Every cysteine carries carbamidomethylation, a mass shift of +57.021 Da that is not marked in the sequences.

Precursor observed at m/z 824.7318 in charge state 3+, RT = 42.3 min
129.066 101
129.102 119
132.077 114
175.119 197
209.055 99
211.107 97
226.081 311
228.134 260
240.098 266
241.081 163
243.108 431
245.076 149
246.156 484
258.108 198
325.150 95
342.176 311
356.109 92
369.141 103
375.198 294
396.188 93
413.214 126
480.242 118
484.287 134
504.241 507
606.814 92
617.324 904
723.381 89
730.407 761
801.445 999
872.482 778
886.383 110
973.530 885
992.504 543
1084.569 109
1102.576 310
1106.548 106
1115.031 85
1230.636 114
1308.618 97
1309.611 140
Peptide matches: {"(carb)-RRQQQEEDEQETAALLEEAR": "90%"}
Modified residues: carbamylation on the N-terminus | Chemical formula: C98H162N34O41 | Monoisotopic mass: 2471.1637 Da | Explained intensity: 64% | Bonds covered: 11 of 19 | Order not fixed by the main ion series: R1-E9
Peak annotations:
175.12,y1
240.10,internal QE-H2O
245.08,internal ED
246.16,y2
258.11,internal QE
375.20,y3
504.24,y4
606.81,y11-H2O 2+
617.32,y5
730.41,y6
801.45,y7
872.48,y8
973.53,y9
1084.57,y10-H2O
1102.58,y10
1230.64,y11

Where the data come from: The sample was obtained from Homo sapiens. Cleavage enzyme: trypsin. Ions fragmented via HCD.